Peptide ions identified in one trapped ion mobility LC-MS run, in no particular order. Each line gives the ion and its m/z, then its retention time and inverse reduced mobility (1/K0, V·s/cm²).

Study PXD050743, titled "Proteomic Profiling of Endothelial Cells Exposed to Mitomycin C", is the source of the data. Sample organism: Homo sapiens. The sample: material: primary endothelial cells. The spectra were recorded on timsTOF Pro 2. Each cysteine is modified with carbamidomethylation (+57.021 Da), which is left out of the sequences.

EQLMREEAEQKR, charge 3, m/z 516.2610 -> 1/K0 0.793, RT 7.9 min
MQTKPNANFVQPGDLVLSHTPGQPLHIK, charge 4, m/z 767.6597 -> 1/K0 1.008, RT 40.7 min
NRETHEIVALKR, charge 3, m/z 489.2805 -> 1/K0 0.787, RT 9.7 min
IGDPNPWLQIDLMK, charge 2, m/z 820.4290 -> 1/K0 1.084, RT 56.6 min
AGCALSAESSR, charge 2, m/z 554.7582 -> 1/K0 0.890, RT 8.6 min
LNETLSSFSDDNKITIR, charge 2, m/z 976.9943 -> 1/K0 1.215, RT 33.8 min
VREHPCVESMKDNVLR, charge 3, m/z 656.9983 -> 1/K0 0.909, RT 15.2 min
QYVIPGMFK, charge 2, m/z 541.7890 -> 1/K0 0.865, RT 39.8 min
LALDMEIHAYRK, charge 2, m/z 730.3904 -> 1/K0 1.058, RT 27.0 min
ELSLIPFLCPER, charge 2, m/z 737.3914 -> 1/K0 1.031, RT 60.6 min
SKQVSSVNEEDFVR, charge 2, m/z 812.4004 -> 1/K0 1.055, RT 17.0 min
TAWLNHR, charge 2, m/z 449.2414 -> 1/K0 0.784, RT 11.1 min
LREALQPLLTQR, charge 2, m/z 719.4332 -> 1/K0 1.049, RT 28.2 min
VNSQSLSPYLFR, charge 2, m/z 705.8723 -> 1/K0 1.010, RT 39.5 min
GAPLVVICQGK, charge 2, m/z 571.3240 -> 1/K0 0.930, RT 27.1 min
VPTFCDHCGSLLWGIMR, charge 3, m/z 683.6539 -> 1/K0 0.876, RT 53.8 min
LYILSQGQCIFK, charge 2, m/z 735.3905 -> 1/K0 1.054, RT 39.0 min
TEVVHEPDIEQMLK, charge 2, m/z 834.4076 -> 1/K0 1.088, RT 37.5 min
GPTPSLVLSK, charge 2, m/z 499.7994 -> 1/K0 0.841, RT 24.7 min